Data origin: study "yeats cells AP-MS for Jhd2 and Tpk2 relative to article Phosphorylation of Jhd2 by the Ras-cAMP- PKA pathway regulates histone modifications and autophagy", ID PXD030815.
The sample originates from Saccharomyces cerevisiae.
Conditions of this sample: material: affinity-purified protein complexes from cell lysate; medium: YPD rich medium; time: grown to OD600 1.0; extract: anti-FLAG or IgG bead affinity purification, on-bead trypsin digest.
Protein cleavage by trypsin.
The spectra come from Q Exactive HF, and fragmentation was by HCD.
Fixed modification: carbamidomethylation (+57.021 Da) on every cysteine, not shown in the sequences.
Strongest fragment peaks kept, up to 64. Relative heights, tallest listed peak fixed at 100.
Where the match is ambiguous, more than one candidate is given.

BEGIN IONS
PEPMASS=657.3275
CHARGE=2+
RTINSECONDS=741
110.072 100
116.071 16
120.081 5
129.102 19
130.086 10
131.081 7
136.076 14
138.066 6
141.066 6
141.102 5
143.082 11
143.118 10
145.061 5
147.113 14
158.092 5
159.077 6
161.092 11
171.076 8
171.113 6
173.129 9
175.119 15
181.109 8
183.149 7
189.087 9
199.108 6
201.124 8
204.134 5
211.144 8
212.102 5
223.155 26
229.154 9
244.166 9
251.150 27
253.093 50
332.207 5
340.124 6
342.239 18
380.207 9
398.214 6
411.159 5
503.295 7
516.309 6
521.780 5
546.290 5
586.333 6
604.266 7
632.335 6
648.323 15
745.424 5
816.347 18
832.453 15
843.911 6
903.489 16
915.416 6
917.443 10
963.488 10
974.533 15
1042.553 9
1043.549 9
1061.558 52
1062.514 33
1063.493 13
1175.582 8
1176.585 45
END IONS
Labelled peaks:
| m/z | ion |
|---|---|
| 175.119 | y1 +R |
| 503.295 | y4 +QSL |
| 632.335 | y5 +E |
| 745.424 | y6 +L |
| 832.453 | y7 +S |
| 903.489 | y8 +A |
| 974.533 | y9 +A |
| 1061.558 | y10 +S |
| 1176.585 | y11 +D |
| 253.093 | b2 +HD |
| 340.124 | b3 +S |
| 411.159 | b4 +A |
| 158.092 | y1-NH3 |
| 1043.549 | y10-H2O |
| 648.323 | precursor-H2O^2+ |
| 131.081 | internal SA-CO |
| 141.066 | internal SA-H2O |
| 143.082 | internal AA |
| 159.077 | internal SA |
| 173.129 | internal SL-CO |
| 201.124 | internal SL |
| 110.072 | H immonium |
Top hit: HDSAASLEQSLR
Confidence: 99%
Competing matches: none
PTMs: none; Chemical formula: C53H88N18O21; Calculated mass: 1312.6371 Da; Mass error: +2.5 ppm; Matched intensity: 49%; Cleavages seen: 9 of 11; Source protein: V-type proton ATPase subunit C (VMA5, P31412); Protein positions: 274-285; Neutral mass: 1312.640 Da; Order not shown by the fragments: Q9-L11